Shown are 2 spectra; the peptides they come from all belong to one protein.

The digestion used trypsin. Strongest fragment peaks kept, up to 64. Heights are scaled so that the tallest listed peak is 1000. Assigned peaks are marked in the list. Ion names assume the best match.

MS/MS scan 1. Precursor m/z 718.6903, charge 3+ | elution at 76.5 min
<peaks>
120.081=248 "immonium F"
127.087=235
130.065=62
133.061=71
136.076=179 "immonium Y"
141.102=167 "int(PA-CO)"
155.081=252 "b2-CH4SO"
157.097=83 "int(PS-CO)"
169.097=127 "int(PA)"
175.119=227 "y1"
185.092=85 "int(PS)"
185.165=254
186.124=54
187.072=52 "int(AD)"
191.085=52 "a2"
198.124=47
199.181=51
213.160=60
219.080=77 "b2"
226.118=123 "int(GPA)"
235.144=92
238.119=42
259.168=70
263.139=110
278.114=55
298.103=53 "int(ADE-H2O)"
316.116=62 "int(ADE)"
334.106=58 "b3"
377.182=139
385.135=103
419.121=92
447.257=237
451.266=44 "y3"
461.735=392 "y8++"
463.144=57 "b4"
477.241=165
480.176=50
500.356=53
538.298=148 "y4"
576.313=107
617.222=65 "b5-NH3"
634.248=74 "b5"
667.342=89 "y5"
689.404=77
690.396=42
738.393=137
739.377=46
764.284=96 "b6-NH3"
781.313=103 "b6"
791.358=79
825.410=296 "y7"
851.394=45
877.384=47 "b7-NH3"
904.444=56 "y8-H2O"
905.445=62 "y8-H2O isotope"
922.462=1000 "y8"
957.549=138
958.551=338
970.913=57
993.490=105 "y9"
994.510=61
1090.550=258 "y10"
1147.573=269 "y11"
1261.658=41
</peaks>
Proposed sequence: M[Oxidation]ADEK[Carbamyl]FLLGPAPSAESYLR, probable, 90%

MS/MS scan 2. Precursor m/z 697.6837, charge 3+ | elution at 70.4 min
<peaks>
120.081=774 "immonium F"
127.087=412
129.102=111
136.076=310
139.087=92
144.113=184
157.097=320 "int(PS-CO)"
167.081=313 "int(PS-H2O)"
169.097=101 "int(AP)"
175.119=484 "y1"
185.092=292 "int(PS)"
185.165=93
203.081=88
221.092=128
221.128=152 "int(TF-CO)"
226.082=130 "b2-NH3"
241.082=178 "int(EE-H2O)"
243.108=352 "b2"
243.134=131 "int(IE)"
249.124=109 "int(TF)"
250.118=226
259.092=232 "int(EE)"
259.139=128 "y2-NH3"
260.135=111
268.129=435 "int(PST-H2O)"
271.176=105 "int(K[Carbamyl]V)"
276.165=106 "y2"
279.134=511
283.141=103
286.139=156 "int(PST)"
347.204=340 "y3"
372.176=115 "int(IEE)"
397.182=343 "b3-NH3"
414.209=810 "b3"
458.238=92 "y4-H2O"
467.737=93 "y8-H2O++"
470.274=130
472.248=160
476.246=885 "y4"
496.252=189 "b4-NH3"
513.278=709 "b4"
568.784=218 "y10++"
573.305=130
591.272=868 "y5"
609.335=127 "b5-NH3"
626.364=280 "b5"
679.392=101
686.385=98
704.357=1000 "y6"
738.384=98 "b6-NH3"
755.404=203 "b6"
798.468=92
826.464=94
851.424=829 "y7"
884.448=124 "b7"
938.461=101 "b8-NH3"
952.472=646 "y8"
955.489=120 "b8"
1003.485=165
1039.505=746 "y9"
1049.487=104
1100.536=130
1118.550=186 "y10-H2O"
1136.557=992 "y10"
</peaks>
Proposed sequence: NQK[Carbamyl]VIEEAPSTFLDEATR, probable, 90%

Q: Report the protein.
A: Propionyl-CoA carboxylase alpha chain, mitochondrial (PTSG_01139, F2U0X4, Salpingoeca rosetta).

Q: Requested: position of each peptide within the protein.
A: MADEKFLLGPAPSAESYLR (84-102), NQKVIEEAPSTFLDEATR (275-292).

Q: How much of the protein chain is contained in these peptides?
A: They account for 37 of the protein's 714 residues (5%).